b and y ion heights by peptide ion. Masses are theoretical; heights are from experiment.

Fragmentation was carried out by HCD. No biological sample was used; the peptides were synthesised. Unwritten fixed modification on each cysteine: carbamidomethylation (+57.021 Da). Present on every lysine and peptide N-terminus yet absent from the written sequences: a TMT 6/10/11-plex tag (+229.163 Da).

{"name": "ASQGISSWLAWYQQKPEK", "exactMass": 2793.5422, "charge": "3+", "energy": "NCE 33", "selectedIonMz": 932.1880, "mass": [301.207, 376.276, 480.318, 544.347, 602.371, 608.377, 686.403, 689.908, 782.948, 818.467, 860.468, 959.629, 1046.547, 1097.096, 1230.668], "y": [25, 38, 12, 12, 100, 25, 25, 25, 25, 12, 12, 12, 12, 25, 25], "annotation": ["b1", "y1", "y4²⁺", "y5²⁺", "y3", "y6²⁺", "b5", "y7²⁺", "y8²⁺", "y9²⁺", "b7", "y4", "b8", "b15²⁺", "b10"]}

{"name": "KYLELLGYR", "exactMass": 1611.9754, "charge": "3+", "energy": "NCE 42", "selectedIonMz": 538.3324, "mass": [175.119, 294.218, 338.182, 375.749, 395.204, 432.291, 496.813, 508.288, 553.355, 587.428, 609.897, 621.372, 638.407, 750.414, 863.499, 992.618, 1026.562, 1105.702], "y": [43, 17, 3, 17, 12, 21, 100, 12, 35, 5, 11, 23, 12, 12, 8, 5, 13, 2], "annotation": ["y1", "b1²⁺", "y2", "b2²⁺", "y3", "b3²⁺", "b4²⁺", "y4", "b5²⁺", "b1", "b6²⁺", "y5", "b7²⁺", "y6", "y7", "b4", "y8", "b5"]}

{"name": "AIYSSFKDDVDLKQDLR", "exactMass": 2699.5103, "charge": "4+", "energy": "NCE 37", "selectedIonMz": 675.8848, "mass": [175.119, 288.203, 301.207, 414.291, 501.319, 531.289, 577.355, 608.367, 628.376, 664.387, 665.880, 685.890, 723.393, 724.084, 743.403, 751.419, 763.083, 766.770, 792.937, 800.777, 805.112, 842.807, 850.451], "y": [15, 100, 10, 8, 21, 1, 4, 13, 3, 2, 5, 7, 1, 4, 16, 2, 2, 2, 1, 2, 47, 5, 15], "annotation": ["y1", "y2", "b1", "b2", "y6²⁺", "y4", "b3", "y8²⁺", "b7²⁺", "b4", "y9²⁺", "b8²⁺", "y10²⁺", "b13³⁺", "b9²⁺", "b5", "y15³⁺", "b14³⁺", "b10²⁺", "y16³⁺", "b15³⁺", "b16³⁺", "b11²⁺"]}

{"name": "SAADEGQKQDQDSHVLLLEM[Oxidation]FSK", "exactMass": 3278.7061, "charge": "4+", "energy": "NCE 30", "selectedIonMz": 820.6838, "mass": [376.276, 463.308, 610.376, 652.654, 685.676, 723.371, 757.412, 761.066, 798.760, 841.775, 866.431, 886.454, 909.947, 999.538, 1112.622], "y": [40, 40, 60, 80, 80, 100, 40, 60, 20, 40, 40, 60, 40, 40, 20], "annotation": ["y1", "y2", "y3", "b14³⁺", "b15³⁺", "b16³⁺", "y4", "b17³⁺", "b18³⁺", "b19³⁺", "b12²⁺", "y5", "b13²⁺", "y6", "y7"]}

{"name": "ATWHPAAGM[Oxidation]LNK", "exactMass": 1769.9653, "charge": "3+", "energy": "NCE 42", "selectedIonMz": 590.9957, "mass": [301.207, 302.205, 363.200, 376.276, 402.255, 411.727, 447.245, 482.764, 490.319, 511.274, 523.797, 588.334, 603.403, 725.393, 807.460, 878.497], "y": [35, 3, 82, 56, 100, 14, 22, 9, 73, 11, 3, 94, 44, 64, 10, 5], "annotation": ["b1", "y3²⁺", "b4²⁺", "y1", "b2", "b5²⁺", "b6²⁺", "b7²⁺", "y2", "b8²⁺", "y8²⁺", "b3", "y3", "b4", "y5", "y6"]}

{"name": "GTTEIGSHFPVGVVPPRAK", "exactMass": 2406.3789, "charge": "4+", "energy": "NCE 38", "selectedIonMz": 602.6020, "mass": [287.192, 376.276, 388.239, 399.263, 447.313, 448.798, 489.287, 498.332, 506.767, 526.843, 576.377, 580.301, 618.330, 624.903, 678.361, 698.437, 700.467, 706.872, 731.414, 788.435, 797.519, 875.467, 896.588, 995.656, 1012.526, 1052.678, 1151.746, 1248.799], "y": [4, 18, 7, 19, 8, 6, 12, 3, 10, 26, 18, 4, 76, 100, 1, 15, 4, 2, 23, 53, 43, 72, 15, 4, 4, 20, 9, 9], "annotation": ["b1", "y1", "b2", "y5²⁺", "y2", "y6²⁺", "b3", "y7²⁺", "b8²⁺", "y8²⁺", "y9²⁺", "b9²⁺", "b4", "y10²⁺", "b11²⁺", "y11²⁺", "y4", "b12²⁺", "b5", "b6", "y5", "b7", "y6", "y7", "b8", "y8", "y9", "y10"]}

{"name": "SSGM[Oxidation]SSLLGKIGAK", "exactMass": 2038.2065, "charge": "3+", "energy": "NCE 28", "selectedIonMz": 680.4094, "mass": [317.202, 376.276, 404.234, 447.313, 461.256, 487.842, 504.334, 516.352, 572.895, 608.291, 617.418, 629.437, 672.953, 711.905, 716.469, 768.447, 782.355, 796.958, 818.497, 832.476, 862.013, 895.439, 1008.523, 1031.698], "y": [34, 68, 15, 19, 7, 25, 100, 79, 40, 9, 58, 22, 59, 62, 30, 50, 7, 9, 8, 18, 13, 9, 7, 13], "annotation": ["b1", "y1", "b2", "y2", "b3", "y5²⁺", "y3", "y6²⁺", "y7²⁺", "b4", "y4", "y8²⁺", "y9²⁺", "b10²⁺", "y10²⁺", "b11²⁺", "b6", "b12²⁺", "y12²⁺", "b13²⁺", "y13²⁺", "b7", "b8", "y6"]}

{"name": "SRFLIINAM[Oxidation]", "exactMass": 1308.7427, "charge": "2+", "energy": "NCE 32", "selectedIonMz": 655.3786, "mass": [166.053, 237.090, 351.133, 367.232, 423.774, 464.217, 473.303, 480.316, 537.337, 572.856, 620.372, 733.456, 846.540, 959.624, 1073.667, 1144.704], "y": [33, 19, 7, 6, 19, 3, 3, 26, 100, 69, 2, 7, 25, 23, 24, 9], "annotation": ["y1", "y2", "y3", "b4²⁺", "b5²⁺", "y4", "b2", "b6²⁺", "b7²⁺", "b8²⁺", "b3", "b4", "b5", "b6", "b7", "b8"]}

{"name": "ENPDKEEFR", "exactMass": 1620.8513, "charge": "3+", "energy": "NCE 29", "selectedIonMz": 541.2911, "mass": [175.119, 322.187, 359.213, 451.230, 469.269, 473.256, 521.800, 575.309, 586.322, 632.330, 650.843, 685.335, 724.377], "y": [8, 41, 3, 5, 47, 6, 3, 7, 20, 6, 100, 20, 17], "annotation": ["y1", "y2", "b1", "y3", "y5²⁺", "b2", "b5²⁺", "y7²⁺", "b6²⁺", "y8²⁺", "b7²⁺", "b4", "b8²⁺"]}

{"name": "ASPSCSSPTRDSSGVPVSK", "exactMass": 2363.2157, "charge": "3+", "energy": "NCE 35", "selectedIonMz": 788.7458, "mass": [301.207, 330.218, 376.276, 388.239, 463.308, 562.376, 572.324, 630.814, 659.429, 688.327, 729.909, 731.843, 732.355, 773.425, 803.870, 815.519, 819.387, 853.404, 901.931, 906.419, 940.473, 951.465, 988.999, 1032.515, 1375.647, 1705.801], "y": [37, 9, 26, 40, 45, 9, 6, 3, 100, 15, 8, 2, 9, 5, 10, 7, 11, 13, 3, 27, 4, 4, 18, 10, 2, 5], "annotation": ["b1", "y4²⁺", "y1", "b2", "y2", "y3", "b4", "b10²⁺", "y4", "b11²⁺", "y12²⁺", "b12²⁺", "b5", "y13²⁺", "b14²⁺", "y6", "b6", "b15²⁺", "b16²⁺", "b7", "y16²⁺", "b17²⁺", "y17²⁺", "y18²⁺", "b11", "b15"]}

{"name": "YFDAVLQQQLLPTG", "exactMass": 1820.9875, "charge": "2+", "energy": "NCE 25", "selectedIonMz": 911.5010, "mass": [177.087, 274.140, 387.224, 655.329, 726.366, 825.434, 938.518, 1066.577, 1194.636, 1322.694, 1435.778, 1548.862], "y": [4, 100, 14, 4, 4, 34, 32, 28, 9, 9, 20, 43], "annotation": ["y2", "y3", "y4", "b3", "b4", "b5", "b6", "b7", "b8", "b9", "b10", "b11"]}

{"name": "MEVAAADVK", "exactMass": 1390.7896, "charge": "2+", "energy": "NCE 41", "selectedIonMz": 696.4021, "mass": [361.211, 376.276, 475.344, 490.253, 589.322, 660.359, 731.396, 802.433, 803.482, 902.551, 917.460, 1016.528, 1031.593], "y": [40, 41, 62, 100, 43, 43, 24, 9, 13, 5, 30, 3, 3], "annotation": ["b1", "y1", "y2", "b2", "b3", "b4", "b5", "b6", "y6", "y7", "b7", "b8", "y8"]}